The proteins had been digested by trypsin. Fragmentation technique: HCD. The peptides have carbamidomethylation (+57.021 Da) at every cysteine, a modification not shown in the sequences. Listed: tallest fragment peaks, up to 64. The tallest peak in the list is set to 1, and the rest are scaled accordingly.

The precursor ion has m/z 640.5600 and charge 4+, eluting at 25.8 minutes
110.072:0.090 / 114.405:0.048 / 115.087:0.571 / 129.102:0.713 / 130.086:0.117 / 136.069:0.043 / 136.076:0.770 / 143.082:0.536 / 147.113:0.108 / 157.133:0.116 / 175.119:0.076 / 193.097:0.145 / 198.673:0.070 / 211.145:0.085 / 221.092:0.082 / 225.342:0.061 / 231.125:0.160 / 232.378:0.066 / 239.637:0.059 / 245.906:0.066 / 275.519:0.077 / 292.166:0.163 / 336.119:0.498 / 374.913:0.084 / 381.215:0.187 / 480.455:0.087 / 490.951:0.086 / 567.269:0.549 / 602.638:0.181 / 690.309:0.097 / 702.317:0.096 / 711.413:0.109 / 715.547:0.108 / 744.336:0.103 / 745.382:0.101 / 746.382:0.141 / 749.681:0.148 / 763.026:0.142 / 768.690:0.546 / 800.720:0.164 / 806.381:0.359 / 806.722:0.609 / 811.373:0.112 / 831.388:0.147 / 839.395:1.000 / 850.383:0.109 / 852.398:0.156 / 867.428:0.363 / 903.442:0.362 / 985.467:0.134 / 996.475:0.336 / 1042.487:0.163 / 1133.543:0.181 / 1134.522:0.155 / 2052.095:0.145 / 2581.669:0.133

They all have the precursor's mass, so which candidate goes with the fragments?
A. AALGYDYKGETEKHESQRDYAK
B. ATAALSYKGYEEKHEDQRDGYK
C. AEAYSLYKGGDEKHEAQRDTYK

Candidate A, AALGYDYKGETEKHESQRDYAK.

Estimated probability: 0.99
Ions assigned: y14++ = 839.40 | imm. Y = 136.08 | y1-H2O = 129.10 | y20+++ M+1 = 806.72 | a2 = 115.09 | y9++ = 567.27 | y19+++ = 768.69 | b2 = 143.08 | int GYD = 336.12 | y7 = 867.43 | y15++ = 903.44 | y20+++ = 806.38 | y8 = 996.48 | y3 = 381.22 | y9 = 1133.54 | y17++ = 1042.49 | int YK = 292.17 | y18+++ = 749.68 | int GY-CO = 193.10 | y1-NH3 = 130.09 | y1 = 147.11 | imm. H = 110.07 | int GY = 221.09